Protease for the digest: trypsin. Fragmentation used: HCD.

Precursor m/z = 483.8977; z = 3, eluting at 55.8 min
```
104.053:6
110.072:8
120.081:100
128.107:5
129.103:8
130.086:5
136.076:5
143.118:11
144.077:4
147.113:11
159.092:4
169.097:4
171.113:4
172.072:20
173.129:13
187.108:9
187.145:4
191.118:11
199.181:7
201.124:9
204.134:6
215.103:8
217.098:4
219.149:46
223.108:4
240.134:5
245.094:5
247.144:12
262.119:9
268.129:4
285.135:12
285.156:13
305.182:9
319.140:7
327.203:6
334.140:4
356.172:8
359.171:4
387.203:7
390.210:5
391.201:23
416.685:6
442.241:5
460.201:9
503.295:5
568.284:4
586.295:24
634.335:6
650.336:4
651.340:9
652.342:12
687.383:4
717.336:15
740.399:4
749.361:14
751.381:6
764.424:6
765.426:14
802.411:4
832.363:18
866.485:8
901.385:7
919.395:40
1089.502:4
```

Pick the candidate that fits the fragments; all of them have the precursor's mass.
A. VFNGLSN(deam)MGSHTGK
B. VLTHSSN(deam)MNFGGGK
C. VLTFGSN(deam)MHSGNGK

VFNGLSN(deam)MGSHTGK, candidate A. Number of matched b and y ions: 13 for A, 2 for B and 2 for C.

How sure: 0.99
Fragment ions: y1 147.113, y2 204.134, y3 305.182, y4 442.241, y6 586.295, y7 717.336, y7 2+ 359.171, y8 832.363, y8 2+ 416.685, y9 919.395, y9 2+ 460.201, y11 1089.502, b2 247.144, y1-H2O 129.103, y1-NH3 130.086, y2-NH3 187.108, y6-H2O 568.284, y6-NH3 2+ 285.135, y9-H2O 901.385, a2 219.149, internal-GL-CO 143.118, internal-NG-CO 144.077, internal-GL 171.113, internal-NG 172.072, internal-LS-CO 173.129, internal-LS 201.124, internal-FN 262.119, internal-NGL 285.156, internal-FNG 319.140, imm M 104.053, imm H 110.072, imm F 120.081